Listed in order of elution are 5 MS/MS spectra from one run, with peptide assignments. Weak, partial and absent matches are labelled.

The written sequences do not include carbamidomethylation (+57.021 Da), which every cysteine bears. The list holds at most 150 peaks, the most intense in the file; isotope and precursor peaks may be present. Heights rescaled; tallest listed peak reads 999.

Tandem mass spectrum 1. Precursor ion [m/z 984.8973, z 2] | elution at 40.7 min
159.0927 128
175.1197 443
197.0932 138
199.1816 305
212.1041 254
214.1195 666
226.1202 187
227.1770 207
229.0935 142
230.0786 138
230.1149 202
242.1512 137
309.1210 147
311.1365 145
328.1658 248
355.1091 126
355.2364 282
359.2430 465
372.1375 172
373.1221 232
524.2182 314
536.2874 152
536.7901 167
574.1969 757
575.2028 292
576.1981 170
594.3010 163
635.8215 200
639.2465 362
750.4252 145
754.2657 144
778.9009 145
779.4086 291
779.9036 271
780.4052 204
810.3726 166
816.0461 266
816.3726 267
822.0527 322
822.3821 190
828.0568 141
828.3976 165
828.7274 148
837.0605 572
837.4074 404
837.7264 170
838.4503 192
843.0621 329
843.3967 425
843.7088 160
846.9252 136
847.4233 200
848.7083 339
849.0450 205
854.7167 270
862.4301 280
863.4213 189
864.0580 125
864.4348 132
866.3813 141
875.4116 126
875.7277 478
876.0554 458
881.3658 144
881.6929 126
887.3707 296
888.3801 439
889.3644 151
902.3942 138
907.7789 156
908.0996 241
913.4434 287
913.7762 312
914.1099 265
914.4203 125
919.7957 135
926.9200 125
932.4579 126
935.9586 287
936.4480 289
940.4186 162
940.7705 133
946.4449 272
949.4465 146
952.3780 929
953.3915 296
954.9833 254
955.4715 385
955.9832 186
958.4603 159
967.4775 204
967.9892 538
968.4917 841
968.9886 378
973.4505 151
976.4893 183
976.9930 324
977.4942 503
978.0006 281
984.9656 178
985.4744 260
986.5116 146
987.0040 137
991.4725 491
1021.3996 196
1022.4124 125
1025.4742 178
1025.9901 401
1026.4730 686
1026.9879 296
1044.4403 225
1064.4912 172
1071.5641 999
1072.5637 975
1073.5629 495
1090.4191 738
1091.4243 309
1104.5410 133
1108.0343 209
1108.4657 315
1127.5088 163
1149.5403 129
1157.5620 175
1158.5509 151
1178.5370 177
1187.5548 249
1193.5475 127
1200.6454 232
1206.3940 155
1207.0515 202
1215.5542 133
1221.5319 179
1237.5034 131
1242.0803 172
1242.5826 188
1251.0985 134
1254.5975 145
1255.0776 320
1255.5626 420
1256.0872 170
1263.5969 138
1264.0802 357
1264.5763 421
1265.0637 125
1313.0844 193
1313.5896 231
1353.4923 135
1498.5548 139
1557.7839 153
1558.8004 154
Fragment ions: 952.3780 y8, 175.1197 y1, 888.3801 y8-CH4SO, 639.2465 y5, 524.2182 y4, 199.1816 a2, 355.2364 b3, 227.1770 b2, 1021.3996 y9-H3PO4, 1206.3940 y10, 754.2657 y6, 1353.4923 y11
Top candidate: LLQTCFSS(ph)PTDDSM(ox)DR [0.85]

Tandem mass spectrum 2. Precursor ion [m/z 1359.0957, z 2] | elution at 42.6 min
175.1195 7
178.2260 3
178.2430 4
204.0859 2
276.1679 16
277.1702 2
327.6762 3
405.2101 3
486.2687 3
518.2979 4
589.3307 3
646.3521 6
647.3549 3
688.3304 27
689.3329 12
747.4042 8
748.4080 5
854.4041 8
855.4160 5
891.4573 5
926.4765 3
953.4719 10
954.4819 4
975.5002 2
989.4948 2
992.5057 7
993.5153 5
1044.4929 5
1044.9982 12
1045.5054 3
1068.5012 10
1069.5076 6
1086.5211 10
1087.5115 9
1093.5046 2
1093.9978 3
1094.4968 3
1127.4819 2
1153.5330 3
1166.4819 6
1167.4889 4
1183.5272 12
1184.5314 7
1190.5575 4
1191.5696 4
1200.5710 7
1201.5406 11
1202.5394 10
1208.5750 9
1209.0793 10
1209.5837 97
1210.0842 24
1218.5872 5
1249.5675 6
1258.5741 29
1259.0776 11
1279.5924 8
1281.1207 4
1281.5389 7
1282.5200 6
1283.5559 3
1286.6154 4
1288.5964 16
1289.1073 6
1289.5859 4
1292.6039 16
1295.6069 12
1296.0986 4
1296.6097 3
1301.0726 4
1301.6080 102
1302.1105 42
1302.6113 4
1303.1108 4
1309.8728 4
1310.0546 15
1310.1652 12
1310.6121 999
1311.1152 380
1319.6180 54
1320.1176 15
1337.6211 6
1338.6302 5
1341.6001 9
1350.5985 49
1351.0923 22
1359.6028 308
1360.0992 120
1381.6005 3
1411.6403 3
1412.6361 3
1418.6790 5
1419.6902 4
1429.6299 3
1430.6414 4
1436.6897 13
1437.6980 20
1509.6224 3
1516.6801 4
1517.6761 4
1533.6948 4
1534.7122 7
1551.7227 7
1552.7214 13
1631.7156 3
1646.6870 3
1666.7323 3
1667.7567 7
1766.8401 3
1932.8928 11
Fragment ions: 1319.6180 y13-H2O, 1350.5985 parent-NH3++, 688.3304 b6, 1351.0923 parent-NH3++ iso1, 1437.6980 y14 iso1, 276.1679 y2, 1552.7214 y15 iso1, 1436.6897 y14, 689.3329 b6 iso1, 1183.5272 b11-H3PO4, 1201.5406 y22++, 1068.5012 b10-H3PO4, 953.4719 b9-H3PO4, 1208.5750 y12, 747.4042 y7, 854.4041 b8-H3PO4, 1534.7122 y15-NH3, 1551.7227 y15, 1184.5314 b11-H3PO4 iso1, 175.1195 y1, 992.5057 y10, 1166.4819 b10, 1069.5076 b10-H3PO4 iso1, 1249.5675 y23-NH3++, 1337.6211 y13, 646.3521 y6, 748.4080 y7 iso1, 891.4573 y9, 1338.6302 y13 iso1, 1044.4929 y20-H3PO4++, 1418.6790 y14-H2O, 993.5153 y10 iso1, 954.4819 b9-H3PO4 iso1, 1419.6902 y14-H2O iso1, 1190.5575 y12-H2O, 1533.6948 y15-H2O, 1167.4889 b10 iso1, 1191.5696 y12-H2O iso1, 518.2979 y4, 1666.7323 y16, 1093.9978 y20++ iso1, 1411.6403 b13-H3PO4, 1509.6224 b13, 405.2101 y3, 1412.6361 b13-H3PO4 iso1, 589.3307 y5, 1094.4968 y20++ iso2, 647.3549 y6 iso1, 1093.5046 y20++, 277.1702 y2 iso1
Top candidate: SDISERPS(ph)VDDVESETGSTGALETR [0.75]; SDIS(ph)ERPSVDDVESETGSTGALETR [0.05]

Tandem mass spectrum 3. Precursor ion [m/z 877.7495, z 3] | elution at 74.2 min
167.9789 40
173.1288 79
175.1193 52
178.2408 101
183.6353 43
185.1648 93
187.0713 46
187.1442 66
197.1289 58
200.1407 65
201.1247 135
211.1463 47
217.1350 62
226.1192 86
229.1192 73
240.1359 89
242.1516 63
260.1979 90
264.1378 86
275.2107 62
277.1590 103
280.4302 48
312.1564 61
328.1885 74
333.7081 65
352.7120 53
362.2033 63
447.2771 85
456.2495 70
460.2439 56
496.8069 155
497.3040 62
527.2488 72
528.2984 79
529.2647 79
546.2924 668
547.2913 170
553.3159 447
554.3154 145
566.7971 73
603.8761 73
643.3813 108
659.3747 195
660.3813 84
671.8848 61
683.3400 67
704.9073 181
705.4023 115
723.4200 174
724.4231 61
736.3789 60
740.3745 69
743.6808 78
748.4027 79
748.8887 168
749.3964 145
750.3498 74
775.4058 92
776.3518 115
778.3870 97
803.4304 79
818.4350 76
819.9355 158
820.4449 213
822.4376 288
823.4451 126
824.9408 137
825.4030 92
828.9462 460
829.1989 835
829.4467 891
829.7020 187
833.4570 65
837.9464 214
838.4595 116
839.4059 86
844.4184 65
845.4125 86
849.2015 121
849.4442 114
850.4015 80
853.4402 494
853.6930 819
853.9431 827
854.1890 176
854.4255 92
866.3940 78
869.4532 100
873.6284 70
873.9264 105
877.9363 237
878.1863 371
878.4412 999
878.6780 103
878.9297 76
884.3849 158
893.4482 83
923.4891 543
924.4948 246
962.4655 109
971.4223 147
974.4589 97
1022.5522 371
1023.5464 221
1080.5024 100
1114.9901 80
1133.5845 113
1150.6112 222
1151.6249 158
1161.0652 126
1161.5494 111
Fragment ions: 546.2924 y5, 923.4891 y8, 1022.5522 y9, 822.4376 y7, 924.4948 y8 iso1, 1150.6112 y10, 659.3747 y6, 547.2913 y5 iso1, 884.3849 b8-H3PO4, 971.4223 b9-H3PO4, 201.1247 a2, 823.4451 y7 iso1, 1133.5845 y10-NH3, 839.4059 y22+++, 660.3813 y6 iso1, 529.2647 y5-NH3, 566.7971 y10-H2O++, 229.1192 b2, 527.2488 b5-H3PO4, 362.2033 y3, 312.1564 b3-H2O
Top candidate: DLTQS(ph)PEMSPTTIQVTYLPSSQK [0.80]; DLTQSPEMS(ph)PTTIQVTYLPSSQK [0.05]; DLT(ph)QSPEMSPTTIQVTYLPSSQK [0.05]

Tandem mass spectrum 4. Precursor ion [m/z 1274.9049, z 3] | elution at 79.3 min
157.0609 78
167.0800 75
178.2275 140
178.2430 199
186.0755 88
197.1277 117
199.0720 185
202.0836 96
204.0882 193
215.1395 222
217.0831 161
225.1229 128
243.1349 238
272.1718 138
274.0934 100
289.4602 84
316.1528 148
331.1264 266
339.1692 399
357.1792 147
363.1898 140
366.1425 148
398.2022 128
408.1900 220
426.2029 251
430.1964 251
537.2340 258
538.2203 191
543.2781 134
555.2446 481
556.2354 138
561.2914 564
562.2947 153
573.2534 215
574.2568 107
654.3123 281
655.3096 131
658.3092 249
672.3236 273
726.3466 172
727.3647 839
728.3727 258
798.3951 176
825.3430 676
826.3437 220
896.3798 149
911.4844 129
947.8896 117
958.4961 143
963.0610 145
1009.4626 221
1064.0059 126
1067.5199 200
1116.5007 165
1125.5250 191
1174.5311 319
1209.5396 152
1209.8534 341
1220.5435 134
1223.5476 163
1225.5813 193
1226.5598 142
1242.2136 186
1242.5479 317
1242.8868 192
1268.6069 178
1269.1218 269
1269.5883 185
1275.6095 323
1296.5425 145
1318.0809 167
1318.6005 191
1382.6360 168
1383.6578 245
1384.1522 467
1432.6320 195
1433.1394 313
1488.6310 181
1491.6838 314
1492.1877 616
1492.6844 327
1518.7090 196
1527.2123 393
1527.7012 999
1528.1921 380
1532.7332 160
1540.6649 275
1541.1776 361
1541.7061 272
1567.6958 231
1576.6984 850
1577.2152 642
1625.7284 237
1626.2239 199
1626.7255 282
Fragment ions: 1527.7012 y28-H3PO4++ iso1, 727.3647 y7-H3PO4, 825.3430 y7, 1492.1877 y27-H3PO4++ iso1, 561.2914 y5, 555.2446 b5-H2O, 1384.1522 y25-H3PO4++ iso1, 339.1692 b3-H2O, 1527.2123 y28-H3PO4++, 1528.1921 y28-H3PO4++ iso2, 1541.1776 y27++ iso1, 1492.6844 y27-H3PO4++ iso2, 1491.6838 y27-H3PO4++, 1433.1394 y25++ iso1, 1626.7255 y14 iso1, 654.3123 b6-H2O, 1540.6649 y27++, 672.3236 b6, 331.1264 internal-NSE, 728.3727 y7-H3PO4 iso1, 426.2029 b4-H2O, 430.1964 internal-NSEV, 1383.6578 y25-H3PO4++, 243.1349 b2, 1625.7284 y14, 215.1395 a2, 1009.4626 y9, 826.3437 y7 iso1, 573.2534 b5, 1067.5199 y19-H3PO4++, 1432.6320 y25++, 199.0720 internal-SE-H2O, 1488.6310 y26-NH3++, 1268.6069 y23-H3PO4++, 798.3951 y8-H3PO4, 1116.5007 y19++, 1223.5476 y21++, 217.0831 internal-SE, 562.2947 y5 iso1, 896.3798 y8, 316.1528 internal-SEV, 357.1792 b3, 363.1898 y3, 543.2781 y5-H2O, 655.3096 b6-H2O iso1, 911.4844 y9-H3PO4, 225.1229 b2-H2O, 574.2568 b5 iso1, 202.0836 internal-NS
Top candidate: ELNSEVASETESTVDSEFSRPQFEDLAPS(ph)PTSEK [0.90]

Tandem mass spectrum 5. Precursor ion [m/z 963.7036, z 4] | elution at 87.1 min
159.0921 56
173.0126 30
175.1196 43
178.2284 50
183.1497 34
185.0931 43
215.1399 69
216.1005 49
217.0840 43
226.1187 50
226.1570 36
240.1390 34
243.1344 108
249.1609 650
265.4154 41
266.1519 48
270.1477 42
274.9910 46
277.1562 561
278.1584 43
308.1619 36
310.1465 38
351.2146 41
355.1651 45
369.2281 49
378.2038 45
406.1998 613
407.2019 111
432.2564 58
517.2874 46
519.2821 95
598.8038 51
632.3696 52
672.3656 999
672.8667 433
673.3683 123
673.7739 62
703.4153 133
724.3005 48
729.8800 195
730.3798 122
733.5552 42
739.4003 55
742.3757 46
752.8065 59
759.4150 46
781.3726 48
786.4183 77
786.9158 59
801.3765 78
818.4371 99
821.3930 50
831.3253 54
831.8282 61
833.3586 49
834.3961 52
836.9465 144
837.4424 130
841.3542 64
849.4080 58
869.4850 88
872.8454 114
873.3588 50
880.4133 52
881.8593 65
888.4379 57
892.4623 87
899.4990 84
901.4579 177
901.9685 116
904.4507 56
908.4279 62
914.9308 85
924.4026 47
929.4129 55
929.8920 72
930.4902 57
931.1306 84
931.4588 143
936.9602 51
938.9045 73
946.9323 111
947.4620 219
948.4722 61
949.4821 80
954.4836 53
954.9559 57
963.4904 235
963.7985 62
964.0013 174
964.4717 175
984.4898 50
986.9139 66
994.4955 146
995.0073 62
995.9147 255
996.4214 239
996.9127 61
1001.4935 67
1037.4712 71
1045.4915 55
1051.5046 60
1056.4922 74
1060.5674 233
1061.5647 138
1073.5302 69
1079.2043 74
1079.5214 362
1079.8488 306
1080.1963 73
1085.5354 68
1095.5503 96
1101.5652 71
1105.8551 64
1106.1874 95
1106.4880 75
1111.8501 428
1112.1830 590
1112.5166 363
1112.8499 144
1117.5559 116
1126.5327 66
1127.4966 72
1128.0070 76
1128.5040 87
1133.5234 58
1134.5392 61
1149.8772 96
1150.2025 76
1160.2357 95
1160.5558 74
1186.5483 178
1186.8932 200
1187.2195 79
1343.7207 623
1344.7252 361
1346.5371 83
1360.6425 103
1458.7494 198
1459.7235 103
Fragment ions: 672.3656 y12++, 249.1609 a2, 1343.7207 y12, 406.1998 b3, 1112.1830 y29+++ iso1, 277.1562 b2, 672.8667 y12++ iso1, 1111.8501 y29+++, 1112.5166 y29+++ iso2, 1344.7252 y12 iso1, 1060.5674 y9, 1458.7494 y13, 729.8800 y13++, 901.4579 y16++, 994.4955 y17++, 1112.8499 y29+++ iso3, 836.9465 y15++, 1061.5647 y9 iso1, 703.4153 y6, 837.4424 y15++ iso1, 673.3683 y12++ iso2, 730.3798 y13++ iso1, 407.2019 b3 iso1, 243.1344 internal-LE, 818.4371 y7, 1095.5503 y19++, 519.2821 b4, 869.4850 b7, 892.4623 y16-H2O++, 786.4183 y14++, 215.1399 internal-TL, 786.9158 y14++ iso1, 1133.5234 b9, 432.2564 y3, 159.0921 imm(W), 632.3696 y5, 924.4026 b16-NH3++, 378.2038 a3, 175.1196 y1, 217.0840 internal-ES, 278.1584 b2 iso1, 185.0931 internal-PS, 351.2146 internal-PPR
Top candidate: YLELPPRPS(ph)PESSESDWETLDPSVLEDASLKER [0.70]; YLELPPRPSPES(ph)SESDWETLDPSVLEDASLKER [0.10]; YLELPPRPSPESS(ph)ESDWETLDPSVLEDASLKER [0.05]

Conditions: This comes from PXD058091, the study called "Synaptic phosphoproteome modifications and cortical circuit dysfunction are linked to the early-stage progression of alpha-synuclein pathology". Source organism: Mus musculus. Sample details: strain: C57; material: sensorimotor cortex homogenate; treatment: alpha-synuclein preformed fibrils; time: 3 months post-injection; extract: phosphopeptide enrichment (PolyMAC). Peptides were generated by digestion with trypsin. Recorded with HCD fragmentation (instrument: Orbitrap Fusion Lumos).